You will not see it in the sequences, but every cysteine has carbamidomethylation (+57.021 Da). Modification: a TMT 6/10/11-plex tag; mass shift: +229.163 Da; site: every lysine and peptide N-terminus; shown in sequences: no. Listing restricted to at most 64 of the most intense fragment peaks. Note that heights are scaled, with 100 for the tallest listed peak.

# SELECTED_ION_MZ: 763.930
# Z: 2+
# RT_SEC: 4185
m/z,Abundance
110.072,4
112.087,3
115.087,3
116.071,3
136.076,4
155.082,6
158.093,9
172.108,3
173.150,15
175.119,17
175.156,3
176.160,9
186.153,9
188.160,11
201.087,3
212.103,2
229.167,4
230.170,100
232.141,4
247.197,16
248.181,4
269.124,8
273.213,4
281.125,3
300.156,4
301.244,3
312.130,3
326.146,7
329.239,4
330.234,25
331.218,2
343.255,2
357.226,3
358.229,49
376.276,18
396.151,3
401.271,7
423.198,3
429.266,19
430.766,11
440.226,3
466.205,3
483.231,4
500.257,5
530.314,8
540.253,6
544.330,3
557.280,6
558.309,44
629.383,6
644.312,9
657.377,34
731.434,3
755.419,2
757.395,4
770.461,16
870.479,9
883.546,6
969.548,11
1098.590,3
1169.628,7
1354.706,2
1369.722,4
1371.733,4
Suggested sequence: QAEVIISGPGNGR - 99%
Modifications: only the fixed ones; Molecular formula: C62[13C]4H112N19[15N]O21; Explained intensity: 73%; From protein: Small ribosomal subunit protein uS11c (rps11, Q4G348)
Fragment assignments: {"230.170": "whole tag", "358.229": "b1+", "558.309": "b3+", "657.377": "b4+", "330.234": "a1+", "429.266": "b2+", "175.119": "y1+", "770.461": "b5+", "969.548": "y10+", "158.093": "y1-NH3+", "870.479": "y9+", "644.312": "y7+", "530.314": "a3+", "269.124": "int PGN", "326.146": "int GPGN", "1169.628": "y12+", "401.271": "a2+", "629.383": "a4+", "557.280": "y6+", "883.546": "b6+", "155.082": "int GP", "540.253": "y6-NH3+", "500.257": "y5+", "757.395": "y8+", "232.141": "y2+", "483.231": "y5-NH3+", "300.156": "int AEV", "112.087": "imm(R-NH3)", "201.087": "int AE", "1098.590": "y11+", "755.419": "parent-NH3++", "212.103": "int GPG"}

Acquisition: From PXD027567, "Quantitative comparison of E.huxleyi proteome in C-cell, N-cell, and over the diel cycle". Biological source: Emiliania huxleyi. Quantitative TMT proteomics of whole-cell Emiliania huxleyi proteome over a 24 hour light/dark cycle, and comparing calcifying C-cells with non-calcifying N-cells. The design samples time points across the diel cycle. The protease here was trypsin. MS/MS on Q Exactive HF, fragmentation by HCD.